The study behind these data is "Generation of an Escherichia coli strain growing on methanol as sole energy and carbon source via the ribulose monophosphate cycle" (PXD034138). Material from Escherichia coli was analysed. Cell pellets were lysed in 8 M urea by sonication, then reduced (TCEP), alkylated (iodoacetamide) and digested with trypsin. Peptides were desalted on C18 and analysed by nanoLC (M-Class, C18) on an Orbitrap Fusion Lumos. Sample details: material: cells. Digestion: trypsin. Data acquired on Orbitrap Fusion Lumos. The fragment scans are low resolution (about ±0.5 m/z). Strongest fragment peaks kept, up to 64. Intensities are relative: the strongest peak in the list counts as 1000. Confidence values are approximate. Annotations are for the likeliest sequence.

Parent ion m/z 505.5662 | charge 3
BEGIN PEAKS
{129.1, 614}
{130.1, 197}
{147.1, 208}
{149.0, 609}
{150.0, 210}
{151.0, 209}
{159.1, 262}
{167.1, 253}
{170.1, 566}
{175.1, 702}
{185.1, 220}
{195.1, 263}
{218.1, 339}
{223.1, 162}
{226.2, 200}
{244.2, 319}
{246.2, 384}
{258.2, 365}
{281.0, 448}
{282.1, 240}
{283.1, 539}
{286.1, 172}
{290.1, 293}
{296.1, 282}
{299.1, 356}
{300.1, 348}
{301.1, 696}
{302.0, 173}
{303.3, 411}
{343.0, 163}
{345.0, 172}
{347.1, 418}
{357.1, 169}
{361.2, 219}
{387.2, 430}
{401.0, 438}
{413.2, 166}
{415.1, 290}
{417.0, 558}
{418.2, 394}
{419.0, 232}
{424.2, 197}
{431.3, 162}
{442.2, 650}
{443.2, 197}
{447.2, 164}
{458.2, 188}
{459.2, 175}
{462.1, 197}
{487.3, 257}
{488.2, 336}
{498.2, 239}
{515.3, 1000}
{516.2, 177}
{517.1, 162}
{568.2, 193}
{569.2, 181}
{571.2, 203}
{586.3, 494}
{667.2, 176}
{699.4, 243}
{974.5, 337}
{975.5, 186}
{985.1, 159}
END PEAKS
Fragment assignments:
147.1	y1 +K
303.3	y2 +R
515.3	y4 +PD
258.2	y4²⁺
586.3	y5 +A
699.4	y6 +I
974.5	y8 +C(cam)D
488.2	y8²⁺
246.2	b2 +NM
347.1	b3 +T
129.1	y1-H2O
286.1	y2-NH3
498.2	y4-NH3
218.1	a2
516.2	y4 M+1
975.5	y8 M+1
Match: NMTGHC(cam)DIAPDRK (confidence 0.99)
PTMs: carbamidomethylation on C6; Explained intensity: 30%; Backbone bonds with an ion: 8 of 12; Protein's organism: Escherichia coli; Order not shown by the fragments: N1-M2, G4-H5, C6-D7, P10-D11